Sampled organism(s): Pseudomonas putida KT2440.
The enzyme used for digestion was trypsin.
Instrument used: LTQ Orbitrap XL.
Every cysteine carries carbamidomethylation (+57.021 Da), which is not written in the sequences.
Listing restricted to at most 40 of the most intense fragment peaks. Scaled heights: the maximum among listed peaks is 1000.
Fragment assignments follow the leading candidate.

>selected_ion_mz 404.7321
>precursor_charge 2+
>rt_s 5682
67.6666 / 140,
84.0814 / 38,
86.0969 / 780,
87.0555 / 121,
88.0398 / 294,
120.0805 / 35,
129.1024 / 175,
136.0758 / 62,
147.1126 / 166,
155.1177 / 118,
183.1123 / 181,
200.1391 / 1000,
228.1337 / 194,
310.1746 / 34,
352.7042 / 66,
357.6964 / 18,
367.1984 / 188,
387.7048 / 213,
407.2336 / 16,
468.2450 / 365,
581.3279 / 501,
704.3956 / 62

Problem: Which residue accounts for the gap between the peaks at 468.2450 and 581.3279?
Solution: Observed difference: 113.0829. Matching residue: leucine or isoleucine (L/I). Residue mass: 113.0841.

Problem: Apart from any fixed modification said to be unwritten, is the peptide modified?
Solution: The answer is no.

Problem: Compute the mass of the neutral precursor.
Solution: Neutral mass = 2 × (m/z − 1.00728) = 807.450 Da.

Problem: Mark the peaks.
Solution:
y(1)+ +K: 147.1126
y(2)+ +Y: 310.1746
y(3)+ +G: 367.1984
y(4)+ +T: 468.2450
y(5)+ +L: 581.3279
b(2)+ +NL: 228.1337
y(1)-H2O+: 129.1024
a(1)+: 87.0555
a(2)+: 200.1391
K-NH3 immonium: 84.0814
L/I immonium: 86.0969
Y immonium: 136.0758

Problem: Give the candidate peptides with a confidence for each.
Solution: NLLTGYK
Assignment confidence: 99%

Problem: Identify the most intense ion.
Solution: m/z 200.1391 corresponds to a(2)+, i.e. the first 2 residues (NL), charge 1+, minus CO.

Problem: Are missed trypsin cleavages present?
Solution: The peptide contains none.

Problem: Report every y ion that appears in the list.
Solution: y1, y2, y3, y4 and y5.

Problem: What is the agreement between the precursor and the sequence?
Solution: A theoretical m/z of 404.7318 puts the error at +0.7 ppm.